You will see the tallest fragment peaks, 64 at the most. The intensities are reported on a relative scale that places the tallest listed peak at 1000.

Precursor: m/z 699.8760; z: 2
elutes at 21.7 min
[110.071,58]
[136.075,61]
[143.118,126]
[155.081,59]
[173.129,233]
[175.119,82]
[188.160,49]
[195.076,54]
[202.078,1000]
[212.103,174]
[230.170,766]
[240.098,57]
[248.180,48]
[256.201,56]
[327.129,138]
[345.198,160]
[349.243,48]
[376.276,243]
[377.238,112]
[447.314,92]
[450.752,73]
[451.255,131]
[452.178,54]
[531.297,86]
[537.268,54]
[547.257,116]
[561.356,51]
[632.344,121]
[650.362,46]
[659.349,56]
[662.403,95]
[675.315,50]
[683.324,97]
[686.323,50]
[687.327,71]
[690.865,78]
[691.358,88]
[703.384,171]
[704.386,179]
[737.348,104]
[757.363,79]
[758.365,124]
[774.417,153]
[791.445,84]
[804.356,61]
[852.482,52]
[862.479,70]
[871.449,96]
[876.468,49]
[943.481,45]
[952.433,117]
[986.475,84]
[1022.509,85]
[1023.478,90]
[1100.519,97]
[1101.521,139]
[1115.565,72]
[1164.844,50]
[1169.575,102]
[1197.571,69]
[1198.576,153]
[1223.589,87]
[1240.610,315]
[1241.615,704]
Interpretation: (+229.16)-FC(+57.02)AETNAK(+229.16)
Posterior probability: 99%
Alternatives: none in contention
Modified residues: a TMT 6/10/11-plex tag on the N-terminus, carbamidomethylation on C2 and a TMT 6/10/11-plex tag on K8
Molecular formula: C55[13C]8H101N13[15N]2O18S
Calculated mass: 1397.7379 Da
Mass error: -0.3 ppm
Backbone bonds with an ion: 7 of 7
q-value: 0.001
From protein: UPF0246 protein EU348_10470 (yaaA, A0A411DML3)
Residues: 216-223
Observed mass: 1397.737 Da
Explained peaks: cleaved tag 230.170; y1 376.276; y5-17 774.417; b6 952.433; b1 377.238; b4 737.348; y4 662.403; y2 447.314; b7 1023.478; p-17(2+) 691.358; y7 1022.509; y5 791.445; p-18(2+) 690.865; y6 862.479; b2 537.268; y3 561.356; a1 349.243

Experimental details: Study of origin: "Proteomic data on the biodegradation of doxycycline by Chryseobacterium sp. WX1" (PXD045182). Sample source (organism): Chryseobacterium sp. P567. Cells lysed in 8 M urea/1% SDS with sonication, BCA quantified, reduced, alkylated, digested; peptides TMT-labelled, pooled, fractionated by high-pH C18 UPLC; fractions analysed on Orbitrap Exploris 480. Digest: trypsin. The fragmentation method was HCD, and the measurements were made on Orbitrap Exploris 480.